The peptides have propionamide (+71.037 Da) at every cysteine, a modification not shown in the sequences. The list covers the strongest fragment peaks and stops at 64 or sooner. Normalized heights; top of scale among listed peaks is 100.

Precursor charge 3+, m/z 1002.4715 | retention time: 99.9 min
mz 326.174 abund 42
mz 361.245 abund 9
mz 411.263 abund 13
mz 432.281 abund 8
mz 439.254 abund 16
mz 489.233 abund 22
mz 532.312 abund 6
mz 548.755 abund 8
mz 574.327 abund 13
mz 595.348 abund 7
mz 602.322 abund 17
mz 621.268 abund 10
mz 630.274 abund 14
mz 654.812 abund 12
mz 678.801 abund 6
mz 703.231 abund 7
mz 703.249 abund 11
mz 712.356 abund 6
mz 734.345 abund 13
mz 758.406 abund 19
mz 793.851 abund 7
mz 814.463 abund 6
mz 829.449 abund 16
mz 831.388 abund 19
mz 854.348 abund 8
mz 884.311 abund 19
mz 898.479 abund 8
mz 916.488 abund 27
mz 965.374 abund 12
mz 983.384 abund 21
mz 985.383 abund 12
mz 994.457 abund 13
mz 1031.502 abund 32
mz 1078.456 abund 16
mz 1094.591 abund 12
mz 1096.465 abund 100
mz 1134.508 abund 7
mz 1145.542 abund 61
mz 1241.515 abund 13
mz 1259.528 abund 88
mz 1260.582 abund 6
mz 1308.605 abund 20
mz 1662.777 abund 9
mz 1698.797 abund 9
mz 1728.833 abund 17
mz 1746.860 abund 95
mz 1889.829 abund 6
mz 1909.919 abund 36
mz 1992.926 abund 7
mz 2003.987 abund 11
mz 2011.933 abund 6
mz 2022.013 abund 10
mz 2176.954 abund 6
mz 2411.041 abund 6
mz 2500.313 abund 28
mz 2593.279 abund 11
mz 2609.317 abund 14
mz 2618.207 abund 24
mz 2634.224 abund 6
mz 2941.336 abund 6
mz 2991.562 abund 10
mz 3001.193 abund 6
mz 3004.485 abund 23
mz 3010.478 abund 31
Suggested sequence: EPSMM[Oxidation]EYVLYPLDLYNDSAYYALTK (confidence 55%); or EPSM[Oxidation]MEYVLYPLDLYNDSAYYALTK (confidence 45%)
Protein: Cytoplasmic FMR1-interacting protein 2 (CYFIP2, Q96F07) | Species: Homo sapiens
Assigned peaks under the best match: 361.25: y3 | 432.28: y4 | 439.25: int. PLDL | 489.23: int. YPLD | 595.35: y5 | 602.32: int. PLDLY | 654.81: y11^2+ | 703.25: b6-H2O | 758.41: y6 | 829.45: y7 | 884.31: b7 | 898.48: y8-H2O | 916.49: y8 | 965.37: b8-H2O | 983.38: b8 | 1031.50: y9 | 1078.46: b9-H2O | 1096.47: b9 | 1145.54: y10 | 1241.52: b10-H2O | 1259.53: b10 | 1308.61: y11 | 1728.83: y15-H2O | 1746.86: y15 | 1909.92: y16 | 2176.95: b18 | 2411.04: b20

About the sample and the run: Source organism: Homo sapiens. Sample conditions: material: cerebral cortex; clinical group: chronic traumatic encephalopathy; extract: sarkosyl-insoluble fraction. enzyme=trypsin. Mass spectrometer used: timsTOF Pro.